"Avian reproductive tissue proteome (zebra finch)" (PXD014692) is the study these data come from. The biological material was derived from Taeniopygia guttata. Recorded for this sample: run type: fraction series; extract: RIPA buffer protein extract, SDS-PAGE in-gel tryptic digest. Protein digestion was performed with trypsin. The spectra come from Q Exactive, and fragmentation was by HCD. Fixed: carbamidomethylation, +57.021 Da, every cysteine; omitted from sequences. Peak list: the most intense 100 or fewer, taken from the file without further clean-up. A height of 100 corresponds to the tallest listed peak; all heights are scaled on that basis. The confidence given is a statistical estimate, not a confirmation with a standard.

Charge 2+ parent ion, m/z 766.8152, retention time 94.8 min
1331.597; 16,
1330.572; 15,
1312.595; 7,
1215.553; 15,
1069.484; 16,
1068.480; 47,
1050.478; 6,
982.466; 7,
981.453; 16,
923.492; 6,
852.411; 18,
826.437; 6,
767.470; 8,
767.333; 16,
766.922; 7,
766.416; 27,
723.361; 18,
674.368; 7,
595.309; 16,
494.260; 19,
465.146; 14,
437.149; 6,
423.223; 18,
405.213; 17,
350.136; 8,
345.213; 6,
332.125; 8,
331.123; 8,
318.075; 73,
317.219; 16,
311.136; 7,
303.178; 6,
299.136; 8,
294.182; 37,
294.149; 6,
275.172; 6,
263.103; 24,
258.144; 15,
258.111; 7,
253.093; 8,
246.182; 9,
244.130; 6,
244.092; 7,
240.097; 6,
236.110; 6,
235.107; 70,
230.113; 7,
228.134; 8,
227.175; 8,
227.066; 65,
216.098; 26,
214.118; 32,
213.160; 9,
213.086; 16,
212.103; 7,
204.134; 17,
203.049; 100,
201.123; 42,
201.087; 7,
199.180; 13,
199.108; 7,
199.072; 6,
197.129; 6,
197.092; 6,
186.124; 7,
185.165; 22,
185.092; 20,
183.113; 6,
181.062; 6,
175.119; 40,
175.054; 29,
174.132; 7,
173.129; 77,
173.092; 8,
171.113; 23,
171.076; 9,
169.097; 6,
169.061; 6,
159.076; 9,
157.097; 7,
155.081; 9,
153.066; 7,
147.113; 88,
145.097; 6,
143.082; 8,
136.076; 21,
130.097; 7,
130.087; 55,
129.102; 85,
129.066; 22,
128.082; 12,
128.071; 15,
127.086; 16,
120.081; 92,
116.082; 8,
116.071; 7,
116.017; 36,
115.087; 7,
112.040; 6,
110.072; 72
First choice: [Acetyl]-CDFSEEQTAEFK
Probability: 99%
Modified residues: acetylation on the N-terminus; Calculated mass: 1531.6137 Da; Backbone bonds with an ion: 11 of 11; Order taken from the database: none
Fragment annotation: y1 147.113, y2 294.182, y3 423.223, y4 494.260, y5 595.309, y6 723.361, y7 852.411, y8 981.453, y9 1068.480, y10 1215.553, y11 1330.572, b1 203.049, b2 318.075, b3 465.146, y1-H2O 129.102, y1-NH3 130.087, y3-H2O 405.213, y9-H2O 1050.478, a1 175.054, a3 437.149, int DFS-H2O 332.125, int DFS 350.136, immonium F 120.081, y9 13C 1069.484